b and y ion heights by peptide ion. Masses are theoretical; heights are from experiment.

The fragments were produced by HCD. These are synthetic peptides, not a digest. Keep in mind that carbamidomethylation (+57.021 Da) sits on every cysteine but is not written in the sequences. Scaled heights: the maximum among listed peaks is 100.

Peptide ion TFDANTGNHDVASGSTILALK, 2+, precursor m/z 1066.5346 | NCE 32
147.113;66.3 [y1+]
249.123;25.6 [b2+]
260.197;70.9 [y2+]
331.234;100.0 [y3+]
364.150;57.0 [b3+]
444.318;88.4 [y4+]
665.787;24.4 [b13++]
737.813;16.3 [b15++]
788.337;16.3 [b16++]
792.423;18.6 [y16++]
802.503;22.1 [y8+]
849.444;23.3 [y17++]
884.963;30.2 [y18++]
889.535;33.7 [y9+]
942.477;19.8 [y19++]
958.401;23.3 [b9+]
960.572;27.9 [y10+]
1059.641;27.9 [y11+]
1073.428;46.5 [b10+]
1172.497;57.0 [b11+]
1174.668;25.6 [y12+]
1243.534;62.8 [b12+]
1311.727;19.8 [y13+]
1330.566;14.0 [b13+]
1425.770;17.4 [y14+]
1474.619;19.8 [b15+]
1482.791;32.6 [y15+]
1575.667;31.4 [b16+]
1583.839;17.4 [y16+]
1801.835;25.6 [b18+]
1872.872;23.3 [b19+]

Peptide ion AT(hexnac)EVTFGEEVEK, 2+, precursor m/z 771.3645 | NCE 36
147.113;11.0 [y1+]
276.155;21.0 [y2+]
375.224;29.0 [y3+]
504.266;44.0 [y4+]
633.309;21.0 [y5+]
690.330;100.0 [y6+]
837.399;67.0 [y7+]
938.447;91.0 [y8+]
1037.515;32.0 [y9+]
1166.558;14.0 [y10+]

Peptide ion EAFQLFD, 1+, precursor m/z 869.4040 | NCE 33
201.087;100.0 [b2+]
281.113;38.0 [y2+]
348.155;79.0 [b3+]
476.214;74.0 [b4+]
589.298;48.0 [b5+]

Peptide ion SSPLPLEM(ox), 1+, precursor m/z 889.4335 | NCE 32
166.053;8.0 [y1+]
272.124;4.0 [b3+]
295.096;18.0 [y2+]
385.208;3.0 [b4+]
408.180;9.0 [y3+]
505.233;100.0 [y4+]
618.317;3.0 [y5+]
715.370;10.0 [y6+]

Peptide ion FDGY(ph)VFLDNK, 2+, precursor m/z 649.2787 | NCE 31
147.113;76.0 [y1+]
261.156;96.0 [y2+]
263.103;61.0 [b2+]
320.124;32.0 [b3+]
376.183;83.0 [y3+]
489.267;64.0 [y4+]
563.154;45.0 [b4+]
575.744;8.0 [y9++]
636.335;90.0 [y5+]
662.222;30.0 [b5+]
735.404;67.0 [y6+]
809.291;9.0 [b6+]
978.433;22.0 [y7+]
1035.455;100.0 [y8+]
1150.482;66.0 [y9+]

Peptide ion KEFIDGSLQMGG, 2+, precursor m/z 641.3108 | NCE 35
133.061;81.0 [y2+]
258.145;26.0 [b2+]
264.101;99.0 [y3+]
389.193;9.0 [b7++]
392.160;9.0 [y4+]
405.213;23.0 [b3+]
445.735;4.0 [b8++]
505.244;4.0 [y5+]
509.764;3.0 [b9++]
518.297;27.0 [b4+]
575.284;4.0 [b10++]
633.324;39.0 [b5+]
649.297;3.0 [y7+]
690.346;12.0 [b6+]
777.378;100.0 [b7+]
890.462;57.0 [b8+]
1018.520;74.0 [b9+]
1149.561;3.0 [b10+]

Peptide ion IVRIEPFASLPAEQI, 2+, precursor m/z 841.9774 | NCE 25
260.160;14.0 [y2+]
369.261;3.0 [b3+]
389.203;5.0 [y3+]
463.777;1.0 [b8++]
482.345;2.0 [b4+]
507.293;4.0 [b9++]
557.293;87.0 [y5+]
563.835;2.0 [b10++]
611.388;17.0 [b5+]
612.361;4.0 [b11++]
647.880;2.0 [b12++]
670.377;7.0 [y6+]
712.401;5.0 [b13++]
757.409;2.0 [y7+]
776.430;7.0 [b14++]
855.509;5.0 [b7+]
926.546;11.0 [b8+]
1013.578;11.0 [b9+]
1072.567;6.0 [y10+]
1126.662;100.0 [b10+]
1294.752;8.0 [b12+]
1423.794;17.0 [b13+]

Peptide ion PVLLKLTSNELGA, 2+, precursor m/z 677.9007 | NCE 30
147.076;61.0 [y2+]
197.128;99.0 [b2+]
260.160;33.0 [y3+]
310.213;67.0 [b3+]
383.265;2.0 [b7++]
389.203;4.0 [y4+]
423.297;33.0 [b4+]
483.803;8.0 [b9++]
548.324;100.0 [b10++]
551.392;15.0 [b5+]
590.278;3.0 [y6+]
604.866;29.0 [b11++]
633.377;7.0 [b12++]
664.476;21.0 [b6+]
691.326;3.0 [y7+]
765.523;16.0 [b7+]
852.555;5.0 [b8+]
932.505;17.0 [y9+]
966.598;12.0 [b9+]
1045.589;17.0 [y10+]
1095.641;79.0 [b10+]
1158.673;35.0 [y11+]
1208.725;8.0 [b11+]
1257.741;4.0 [y12+]

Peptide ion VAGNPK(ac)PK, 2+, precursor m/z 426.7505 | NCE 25
147.113;4.0 [y1+]
171.113;53.0 [b2+]
228.134;9.0 [b3+]
244.166;17.0 [y2+]
256.166;4.0 [y4++]
313.187;3.0 [y5++]
341.698;1.0 [y6++]
342.177;16.0 [b4+]
377.216;4.0 [y7++]
414.271;4.0 [y3+]
439.230;11.0 [b5+]
511.324;66.0 [y4+]
609.336;5.0 [b6+]
625.367;8.0 [y5+]
682.388;100.0 [y6+]
753.425;51.0 [y7+]

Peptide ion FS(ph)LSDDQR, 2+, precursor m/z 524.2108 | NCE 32
175.119;10.0 [y1+]
303.178;100.0 [y2+]
310.635;3.0 [y5++]
315.074;9.0 [b2+]
418.204;19.0 [y3+]
533.231;20.0 [y4+]
620.263;97.0 [y5+]
733.348;28.0 [y6+]
900.346;6.0 [y7+]